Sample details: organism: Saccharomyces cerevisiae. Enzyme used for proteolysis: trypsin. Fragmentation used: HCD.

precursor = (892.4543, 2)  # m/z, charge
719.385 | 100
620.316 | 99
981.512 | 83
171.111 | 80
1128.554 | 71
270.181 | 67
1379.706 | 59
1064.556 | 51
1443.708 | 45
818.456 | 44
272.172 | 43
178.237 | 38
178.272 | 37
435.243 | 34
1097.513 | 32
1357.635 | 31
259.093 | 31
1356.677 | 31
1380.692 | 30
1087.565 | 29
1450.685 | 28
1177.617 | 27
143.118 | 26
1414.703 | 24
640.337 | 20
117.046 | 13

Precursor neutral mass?
It comes to 1782.894 Da, via (m/z − 1.00728) × 2.

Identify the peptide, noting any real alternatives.
AVVASDIM(ox)YVVGQYPR, 99%

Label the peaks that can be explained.
143.118 a2; 171.111 b2; 270.181 b3; 272.172 y2; 435.243 y3; 620.316 y5; 719.385 y6; 818.456 y7; 981.512 y8; 1064.556 y9-CH4SO; 1128.554 y9; 1356.677 y11; 1379.706 y12-CH4SO; 1443.708 y12

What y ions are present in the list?
y2, y3, y5, y6, y7, y8, y9, y11 and y12.

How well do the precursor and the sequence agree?
By calculation the m/z is 892.4560, which means an error of -1.9 ppm.

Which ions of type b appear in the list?
b2 and b3.